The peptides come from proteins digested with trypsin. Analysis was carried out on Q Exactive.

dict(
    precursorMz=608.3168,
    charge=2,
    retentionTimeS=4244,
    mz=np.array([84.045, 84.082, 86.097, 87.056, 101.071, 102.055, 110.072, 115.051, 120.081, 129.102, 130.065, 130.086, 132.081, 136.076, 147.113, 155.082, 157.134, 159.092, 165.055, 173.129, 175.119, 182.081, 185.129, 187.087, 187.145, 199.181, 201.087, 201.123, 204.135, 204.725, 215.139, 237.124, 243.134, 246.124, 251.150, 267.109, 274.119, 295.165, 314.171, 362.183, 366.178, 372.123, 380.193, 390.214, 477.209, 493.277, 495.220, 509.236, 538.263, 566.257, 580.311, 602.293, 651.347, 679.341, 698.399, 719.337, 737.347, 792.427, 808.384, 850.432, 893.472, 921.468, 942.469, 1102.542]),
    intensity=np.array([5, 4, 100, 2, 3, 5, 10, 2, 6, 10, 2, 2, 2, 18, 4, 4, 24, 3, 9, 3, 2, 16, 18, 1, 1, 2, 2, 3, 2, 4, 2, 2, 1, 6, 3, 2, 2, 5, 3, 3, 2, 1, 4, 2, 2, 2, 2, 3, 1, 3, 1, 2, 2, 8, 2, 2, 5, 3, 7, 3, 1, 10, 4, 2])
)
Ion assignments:
  182.08 y1 +Y
  295.17 y2 +L
  1102.54 y9
  185.13 b2 +IA
  314.17 b3 +E
  679.34 b6 +VEH
  792.43 b7 +L
  921.47 b8 +E
  157.13 a2
  651.35 a6
  893.47 a8
  201.09 AE internal
  215.14 LE-CO internal
  243.13 LE internal
  251.15 HL internal
  267.11 EH internal
  362.18 EHL-H2O internal
  366.18 VEH internal
  380.19 EHL internal
  493.28 HLEL internal
  495.22 EVEH internal
  509.24 EHLE internal
  84.05 imm E-H2O
  86.10 imm L/I
  102.06 imm E
  110.07 imm H
  136.08 imm Y
Shortlist:
1. IAEVEHLELY - 0.99
Elemental formula: C56H86N12O18
Precursor mass error: +0.6 ppm
Share of listed intensity explained: 69%
Neutral mass: 1214.619 Da